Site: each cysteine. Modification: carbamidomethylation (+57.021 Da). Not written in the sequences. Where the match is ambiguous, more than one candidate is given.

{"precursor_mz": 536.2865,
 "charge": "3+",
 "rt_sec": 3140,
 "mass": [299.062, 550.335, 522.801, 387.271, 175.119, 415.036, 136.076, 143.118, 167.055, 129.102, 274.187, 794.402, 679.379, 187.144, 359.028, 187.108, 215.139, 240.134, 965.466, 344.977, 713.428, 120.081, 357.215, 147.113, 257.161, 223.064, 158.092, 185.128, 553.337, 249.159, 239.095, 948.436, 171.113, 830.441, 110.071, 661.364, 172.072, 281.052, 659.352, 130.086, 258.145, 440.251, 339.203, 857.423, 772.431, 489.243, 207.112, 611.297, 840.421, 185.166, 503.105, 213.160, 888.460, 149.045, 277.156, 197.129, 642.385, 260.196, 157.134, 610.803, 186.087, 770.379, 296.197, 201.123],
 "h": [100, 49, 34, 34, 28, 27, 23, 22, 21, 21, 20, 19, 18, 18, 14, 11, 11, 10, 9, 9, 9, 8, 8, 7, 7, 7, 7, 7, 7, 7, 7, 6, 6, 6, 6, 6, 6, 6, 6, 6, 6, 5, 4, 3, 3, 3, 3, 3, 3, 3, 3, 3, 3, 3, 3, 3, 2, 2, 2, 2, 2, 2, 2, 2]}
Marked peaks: imm Y 136.076, y1-17 158.092, y1 175.119, b2-18 240.134, y2-17 257.161, b2 258.145, y2 274.187, b3-18 339.203, b3 357.215, y3 387.271, b4-18 440.251, y4 550.335, b5-18 553.337, b11^2 610.803, b6 642.385, y5-18 661.364, y5 679.379, y6 794.402, y8-17 948.436, y8 965.466
ID: EKVTLAGNDEYIVR, very high
PTMs: none
Theoretical neutral mass: 1605.8362 Da
Error: +0.9 ppm
Matched intensity: 38%
Backbone bonds with an ion: 9 of 13
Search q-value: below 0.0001
From protein: Ketol-acid reductoisomerase, chloroplastic (A0A3Q7HC76)
Location: 93-106
Residues whose order the peaks leave open: E1-K2, T4-A6, G7-N8

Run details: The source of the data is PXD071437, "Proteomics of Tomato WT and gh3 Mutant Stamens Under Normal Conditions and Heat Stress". Sample source (organism): Solanum lycopersicum. Proteomes of tomato Micro-Tom wild type and gh3 mutant stamens are compared. Stamens from 10 mm buds were sampled under normal conditions and after 5 days of heat stress. The design tests genotype and heat effects. Protease for the digest: trypsin. MS used: Q Exactive.